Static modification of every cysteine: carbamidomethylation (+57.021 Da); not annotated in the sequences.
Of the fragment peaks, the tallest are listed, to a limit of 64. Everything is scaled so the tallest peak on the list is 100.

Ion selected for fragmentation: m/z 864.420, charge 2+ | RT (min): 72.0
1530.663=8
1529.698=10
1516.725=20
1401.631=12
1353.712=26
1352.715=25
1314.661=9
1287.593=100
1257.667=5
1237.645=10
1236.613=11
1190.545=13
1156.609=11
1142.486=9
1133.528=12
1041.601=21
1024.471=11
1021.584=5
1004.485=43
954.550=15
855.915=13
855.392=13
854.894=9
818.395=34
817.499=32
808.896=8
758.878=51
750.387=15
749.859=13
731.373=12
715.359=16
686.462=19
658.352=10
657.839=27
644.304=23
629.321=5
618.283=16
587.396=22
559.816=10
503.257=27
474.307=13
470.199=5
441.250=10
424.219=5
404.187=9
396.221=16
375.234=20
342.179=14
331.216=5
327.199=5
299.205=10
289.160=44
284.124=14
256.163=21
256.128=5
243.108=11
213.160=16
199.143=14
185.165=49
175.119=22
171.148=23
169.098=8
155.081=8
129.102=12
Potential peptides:
1) VVGANPGEWSIDVDNR: 0.99
Modified residues: none
Formula: C74H114N22O26
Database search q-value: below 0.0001
Protein match: Inositol monophosphatase 1 (INM1, P38710)
Organism: Saccharomyces cerevisiae
Precursor neutral mass: 1726.825 Da
Residues whose order the peaks leave open: none
What each peak is:
y1	175.119
y2	289.160
y3	404.187
y4	503.257
y5	618.283
y6	731.373
y7	818.395
y8	1004.485
y9	1133.528
y10	1190.545
y11	1287.593
y11²⁺	644.304
y12	1401.631
y14	1529.698
b2	199.143
b3	256.163
b4	327.199
b5	441.250
b5-NH3	424.219
a2	171.148
a4	299.205
precursor-NH3²⁺	855.915
internal PG	155.081
internal GAN	243.108
internal PGE	284.124
internal VGAN	342.179

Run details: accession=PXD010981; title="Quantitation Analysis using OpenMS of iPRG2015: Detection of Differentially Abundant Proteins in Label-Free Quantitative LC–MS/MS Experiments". Species: Saccharomyces cerevisiae. The sample: strain: S288c (ATCC 204508); material: tryptic digest of whole cells with spiked-in protein digests; spike-in mixture: sample 1. Enzyme: trypsin. Spectra were recorded on Q Exactive using HCD fragmentation.